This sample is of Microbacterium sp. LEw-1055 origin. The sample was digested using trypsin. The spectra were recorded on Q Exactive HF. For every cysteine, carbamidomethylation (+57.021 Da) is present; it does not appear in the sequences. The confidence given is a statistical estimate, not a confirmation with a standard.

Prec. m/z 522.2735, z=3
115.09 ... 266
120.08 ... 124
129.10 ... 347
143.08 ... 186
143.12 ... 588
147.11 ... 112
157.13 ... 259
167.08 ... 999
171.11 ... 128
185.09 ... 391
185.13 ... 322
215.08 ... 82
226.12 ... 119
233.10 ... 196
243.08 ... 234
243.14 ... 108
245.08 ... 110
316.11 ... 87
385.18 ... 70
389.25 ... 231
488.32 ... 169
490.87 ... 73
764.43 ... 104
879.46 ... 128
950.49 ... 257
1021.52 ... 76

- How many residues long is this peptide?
  14 residues.

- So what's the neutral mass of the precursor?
  M = (m/z − 1.00728) × 3 = 1563.799 Da.

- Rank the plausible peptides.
  EMGLLAADEFVNKK (0.99)

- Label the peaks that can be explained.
  F immonium	120.08
y1-H2O	129.10
y1	147.11
a2	233.10
b2-H2O	243.08
y3	389.25
y4	488.32
y6	764.43
y7	879.46
y8	950.49
y9	1021.52